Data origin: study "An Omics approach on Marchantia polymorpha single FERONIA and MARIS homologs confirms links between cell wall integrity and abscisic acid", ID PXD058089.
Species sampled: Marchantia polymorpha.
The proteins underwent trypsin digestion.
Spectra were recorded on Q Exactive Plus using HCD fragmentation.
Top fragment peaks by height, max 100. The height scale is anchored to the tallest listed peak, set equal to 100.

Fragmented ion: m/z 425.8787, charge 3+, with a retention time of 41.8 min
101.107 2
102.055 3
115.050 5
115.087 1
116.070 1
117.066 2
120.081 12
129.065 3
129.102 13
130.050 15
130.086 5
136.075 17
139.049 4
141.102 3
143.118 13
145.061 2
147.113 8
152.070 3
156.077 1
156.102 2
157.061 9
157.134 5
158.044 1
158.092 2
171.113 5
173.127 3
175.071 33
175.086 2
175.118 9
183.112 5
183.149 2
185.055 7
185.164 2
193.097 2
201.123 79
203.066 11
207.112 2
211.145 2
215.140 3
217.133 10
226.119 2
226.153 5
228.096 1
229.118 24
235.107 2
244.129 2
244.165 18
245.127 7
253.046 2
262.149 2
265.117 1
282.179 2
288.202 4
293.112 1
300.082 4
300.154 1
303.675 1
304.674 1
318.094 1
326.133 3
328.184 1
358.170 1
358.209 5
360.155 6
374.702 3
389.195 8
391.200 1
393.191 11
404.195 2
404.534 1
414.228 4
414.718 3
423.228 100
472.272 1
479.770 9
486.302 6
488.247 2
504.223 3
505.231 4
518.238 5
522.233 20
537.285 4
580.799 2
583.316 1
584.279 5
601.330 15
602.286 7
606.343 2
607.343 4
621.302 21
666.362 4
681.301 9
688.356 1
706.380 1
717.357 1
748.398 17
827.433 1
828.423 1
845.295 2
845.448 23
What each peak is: 423.228 (y7 2+), 201.123 (int(DI-CO)), 175.071 (a2), 229.118 (int(DI)), 845.448 (y7), 244.165 (y2), 748.398 (y6), 601.330 (y5), 129.102 (y1-H2O), 120.081 (imm F), 203.066 (b2), 217.133 (int(PF-CO)), 479.770 (y8 2+), 147.113 (y1), 245.127 (int(PF)), 185.055 (b2-H2O), 486.302 (y4), 360.155 (int(PFD)), 130.086 (y1-NH3), 358.209 (y3), 226.153 (y2-H2O), 414.228 (y7-H2O 2+), 537.285 (y9 2+), 300.082 (b3-H2O), 414.718 (y7-NH3 2+), 374.702 (y6 2+), 488.247 (int(PFDK)), 183.149 (int(IP-CO)), 580.799 (y10 2+), 244.129 (int(DK)), 211.145 (int(IP)), 101.107 (imm K), 358.170 (int(DKN)), 827.433 (y7-H2O), 828.423 (y7-NH3), 318.094 (b3), 583.316 (y5-H2O)
Possible identities:
#1 DSDIPFDKNPK	near certain
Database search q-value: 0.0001
Precursor neutral mass: 1274.614 Da